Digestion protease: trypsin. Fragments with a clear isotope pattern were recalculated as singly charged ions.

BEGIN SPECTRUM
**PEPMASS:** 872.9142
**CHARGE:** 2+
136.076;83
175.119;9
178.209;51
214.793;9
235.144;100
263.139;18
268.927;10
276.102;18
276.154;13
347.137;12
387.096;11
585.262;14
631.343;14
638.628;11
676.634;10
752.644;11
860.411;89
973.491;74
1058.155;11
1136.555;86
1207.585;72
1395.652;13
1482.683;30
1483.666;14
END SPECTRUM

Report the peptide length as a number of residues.
15 residues long.

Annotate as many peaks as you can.
y2 (276.154), y5 (631.343), y7 (860.411), y8 (973.491), y9 (1136.555), y10 (1207.585), y12 (1395.652), y13 (1482.683), b2 (263.139), a2 (235.144), int. SGM (276.102), int. SGMA (347.137), imm(Y) (136.076)

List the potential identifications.
VYSGMAYLNDQNIEK
Match confidence: 0.99

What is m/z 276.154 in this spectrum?
The annotation at m/z 276.154 is y2, which stands for the last 2 residues (EK), charge 1+.